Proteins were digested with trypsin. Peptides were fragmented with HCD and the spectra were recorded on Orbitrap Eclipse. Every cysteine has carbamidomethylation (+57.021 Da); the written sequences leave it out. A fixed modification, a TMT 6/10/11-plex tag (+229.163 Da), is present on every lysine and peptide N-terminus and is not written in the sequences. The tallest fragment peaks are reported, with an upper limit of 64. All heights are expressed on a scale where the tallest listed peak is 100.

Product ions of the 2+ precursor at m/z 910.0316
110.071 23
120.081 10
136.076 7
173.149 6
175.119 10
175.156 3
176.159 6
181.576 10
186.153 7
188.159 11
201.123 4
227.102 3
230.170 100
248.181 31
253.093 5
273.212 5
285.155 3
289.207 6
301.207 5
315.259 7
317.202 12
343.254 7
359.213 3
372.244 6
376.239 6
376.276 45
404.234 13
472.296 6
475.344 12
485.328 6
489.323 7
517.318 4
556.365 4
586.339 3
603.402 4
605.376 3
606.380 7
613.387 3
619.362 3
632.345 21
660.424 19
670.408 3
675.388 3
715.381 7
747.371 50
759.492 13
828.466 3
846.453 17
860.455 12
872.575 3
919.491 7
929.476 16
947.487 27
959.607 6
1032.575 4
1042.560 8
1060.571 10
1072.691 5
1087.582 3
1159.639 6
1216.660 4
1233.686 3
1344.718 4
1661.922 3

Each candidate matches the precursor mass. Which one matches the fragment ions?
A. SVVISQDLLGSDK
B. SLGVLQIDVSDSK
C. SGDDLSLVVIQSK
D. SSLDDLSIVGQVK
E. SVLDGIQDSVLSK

Candidate D, SSLDDLSIVGQVK. Matching the b and y ions to the spectrum gives 2 for A, 3 for B, 2 for C, 19 for D and 2 for E.

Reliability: 99%
Peak assignments:
mz,ion
201.123,int SL
230.170,cleaved tag
285.155,int VGQ
289.207,a1+
317.202,b1+
376.239,a2+
376.276,y1+
404.234,b2+
475.344,y2+
489.323,a3+
517.318,b3+
603.402,y3+
632.345,b4+
660.424,y4+
747.371,b5+
759.492,y5+
860.455,b6+
872.575,y6+
919.491,a7+
929.476,b7-H2O+
947.487,b7+
959.607,y7+
1032.575,a8+
1042.560,b8-H2O+
1060.571,b8+
1072.691,y8+
1159.639,b9+
1216.660,b10+
1344.718,b11+